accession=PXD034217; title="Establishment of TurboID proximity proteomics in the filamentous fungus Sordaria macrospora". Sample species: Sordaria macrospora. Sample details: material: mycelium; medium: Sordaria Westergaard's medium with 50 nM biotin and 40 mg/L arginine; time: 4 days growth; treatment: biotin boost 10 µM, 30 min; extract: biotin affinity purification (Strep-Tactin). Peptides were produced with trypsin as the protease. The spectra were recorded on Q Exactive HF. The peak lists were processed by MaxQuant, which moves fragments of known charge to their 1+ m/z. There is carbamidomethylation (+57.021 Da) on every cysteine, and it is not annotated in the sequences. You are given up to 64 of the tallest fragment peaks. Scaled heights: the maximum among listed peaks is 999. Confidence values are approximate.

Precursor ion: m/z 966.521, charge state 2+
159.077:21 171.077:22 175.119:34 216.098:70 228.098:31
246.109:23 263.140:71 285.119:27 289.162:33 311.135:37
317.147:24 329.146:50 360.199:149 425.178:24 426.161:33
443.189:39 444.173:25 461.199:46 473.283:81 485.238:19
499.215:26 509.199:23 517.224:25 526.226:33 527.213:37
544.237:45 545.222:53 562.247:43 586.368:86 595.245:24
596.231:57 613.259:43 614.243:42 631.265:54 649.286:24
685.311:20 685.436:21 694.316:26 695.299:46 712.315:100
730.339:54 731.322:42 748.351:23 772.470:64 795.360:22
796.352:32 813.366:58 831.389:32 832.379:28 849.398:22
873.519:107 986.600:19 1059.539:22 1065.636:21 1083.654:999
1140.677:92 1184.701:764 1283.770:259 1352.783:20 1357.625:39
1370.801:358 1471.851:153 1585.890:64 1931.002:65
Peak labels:
175.119 → y(1)
289.162 → y(2)
360.199 → y(3)
473.283 → y(4)
586.368 → y(5)
685.436 → y(6)
772.470 → y(7)
873.519 → y(8)
986.600 → y(9)
1083.654 → y(10)
1184.701 → y(11)
1283.770 → y(12)
1370.801 → y(13)
1471.851 → y(14)
1585.890 → y(15)
159.077 → b(2)
246.109 → b(3)
461.199 → b(5)
562.247 → b(6)
649.286 → b(7)
748.351 → b(8)
849.398 → b(9)
1059.539 → b(11)
1065.636 → y(10)-H2O
1352.783 → y(13)-H2O
228.098 → b(3)-H2O
329.146 → b(4)-H2O
443.189 → b(5)-H2O
444.173 → b(5)-NH3
544.237 → b(6)-H2O
545.222 → b(6)-NH3
631.265 → b(7)-H2O
730.339 → b(8)-H2O
731.322 → b(8)-NH3
831.389 → b(9)-H2O
216.098 → TN internal
317.147 → TNT internal
Best match: TGSTNTSVTPITSVLIANR
Probability correct: 99%
Alternative assignments: none close
Modifications: none
Theoretical neutral mass: 1931.0324 Da
Intensity explained: 79%
Cleavages seen: 17 of 18
Measured neutral mass: 1931.027 Da
Peptide ends: one end was not made by the enzyme
Residues whose order the peaks leave open: T1-G2